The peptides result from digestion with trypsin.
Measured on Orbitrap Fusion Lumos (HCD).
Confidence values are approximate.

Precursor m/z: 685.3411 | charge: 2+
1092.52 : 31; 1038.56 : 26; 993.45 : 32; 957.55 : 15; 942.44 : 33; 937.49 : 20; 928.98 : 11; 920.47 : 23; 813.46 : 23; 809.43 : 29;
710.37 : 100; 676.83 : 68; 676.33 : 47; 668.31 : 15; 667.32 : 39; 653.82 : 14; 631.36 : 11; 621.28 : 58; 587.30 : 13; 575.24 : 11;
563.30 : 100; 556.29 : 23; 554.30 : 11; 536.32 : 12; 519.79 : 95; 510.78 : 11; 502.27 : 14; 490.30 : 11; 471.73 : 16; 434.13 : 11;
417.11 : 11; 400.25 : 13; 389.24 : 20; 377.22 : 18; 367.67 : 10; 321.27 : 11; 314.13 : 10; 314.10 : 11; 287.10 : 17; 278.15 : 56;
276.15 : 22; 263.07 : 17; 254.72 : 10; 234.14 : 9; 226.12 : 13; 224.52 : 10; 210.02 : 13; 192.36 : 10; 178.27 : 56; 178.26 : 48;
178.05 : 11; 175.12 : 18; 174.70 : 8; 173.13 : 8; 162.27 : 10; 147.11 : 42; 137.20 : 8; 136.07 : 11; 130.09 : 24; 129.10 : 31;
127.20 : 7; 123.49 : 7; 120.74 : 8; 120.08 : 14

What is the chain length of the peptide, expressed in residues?
Peptide length = 12 residues.

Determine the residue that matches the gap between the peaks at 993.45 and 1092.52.
The spacing comes out at 99.07. That corresponds to valine (V), residue mass 99.07.

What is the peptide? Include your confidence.
EDSPQSHVLVMK, 0.99

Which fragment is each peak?
y10^2 = 563.30, y9^2 = 519.79, parent-17^2 = 676.83, y2 = 278.15, parent-18^2 = 676.33, y1 = 147.11, b9 = 993.45, b10 = 1092.52, y1-18 = 129.10, y9 = 1038.56, y1-17 = 130.09, y7 = 813.46, y3 = 377.22, internal PQ = 226.12, y10-18^2 = 554.30, y4 = 490.30, b3-18 = 314.10, y9-18^2 = 510.78
Another precursor seems to contribute: GNDM[Oxidation]QVGTYIEK (2+, m/z 685.82): y2 = 276.15, b3 = 287.10, y3 = 389.24, b4 = 434.13, y6 = 710.37, y7 = 809.43, y8 = 937.49